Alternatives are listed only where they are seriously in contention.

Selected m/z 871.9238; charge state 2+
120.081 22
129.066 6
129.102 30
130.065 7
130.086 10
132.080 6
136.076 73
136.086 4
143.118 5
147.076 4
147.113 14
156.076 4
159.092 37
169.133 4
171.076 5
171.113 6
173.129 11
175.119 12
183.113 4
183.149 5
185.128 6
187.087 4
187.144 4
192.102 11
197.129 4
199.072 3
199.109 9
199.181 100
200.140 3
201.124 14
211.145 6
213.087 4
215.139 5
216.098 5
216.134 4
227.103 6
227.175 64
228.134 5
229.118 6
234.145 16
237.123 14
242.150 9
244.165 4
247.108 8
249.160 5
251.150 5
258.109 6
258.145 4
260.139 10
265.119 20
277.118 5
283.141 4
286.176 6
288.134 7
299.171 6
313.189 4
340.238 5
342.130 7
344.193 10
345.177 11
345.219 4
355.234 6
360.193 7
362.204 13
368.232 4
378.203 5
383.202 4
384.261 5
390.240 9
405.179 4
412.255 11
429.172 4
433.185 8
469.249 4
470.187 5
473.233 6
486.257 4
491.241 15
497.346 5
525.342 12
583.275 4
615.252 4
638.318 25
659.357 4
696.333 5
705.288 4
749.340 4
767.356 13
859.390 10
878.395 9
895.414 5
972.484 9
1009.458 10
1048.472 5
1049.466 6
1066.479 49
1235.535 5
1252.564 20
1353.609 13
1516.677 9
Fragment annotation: immonium F at 120.08, y1-H2O at 129.10, y1-NH3 at 130.09, immonium Y at 136.08, y1 at 147.11, immonium W at 159.09, a2 at 199.18, internal-QS at 216.10, y2-H2O at 216.13, b2 at 227.18, y2 at 234.15, internal-YT-CO at 237.12, internal-YT-H2O at 247.11, internal-QE at 258.11, internal-TW-CO at 260.14, internal-YT at 265.12, internal-EF at 277.12, internal-TW at 288.13, y3-H2O at 344.19, y3-NH3 at 345.18, internal-IYT-H2O at 360.19, y3 at 362.20, internal-IYT at 378.20, b3 at 390.24, internal-QEF at 405.18, internal-GNQE at 429.17, y4-H2O at 473.23, y4 at 491.24, y5 at 638.32, b5-H2O at 659.36, y6-H2O at 749.34, y6 at 767.36, y7-NH3 at 878.40, y7 at 895.41, y8 at 1009.46, y9-H2O at 1048.47, y9-H2O M+1 at 1049.47, y9 at 1066.48, y10-NH3 at 1235.54, y10 at 1252.56, y11 at 1353.61, y12 at 1516.68
Likeliest peptide: LIYTWGNQEFEQSK (confident, 99%)
Molecular formula: C80H115N19O25; Monoisotopic mass: 1741.8312 Da; Species: Mus musculus; Precursor neutral mass: 1741.833 Da; Cleavage: one end was not made by the enzyme

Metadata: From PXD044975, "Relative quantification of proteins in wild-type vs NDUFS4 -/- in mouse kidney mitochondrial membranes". Taxon: Mus musculus. Experimental condition: material: kidney mitochondrial membranes; genotype: Ndufs4 knockout (-/-); health: Leigh syndrome model; time: age 4-5 weeks. Proteolysis was carried out with trypsin. The mass spectrometer used was Q Exactive HF, with HCD as the fragmentation method.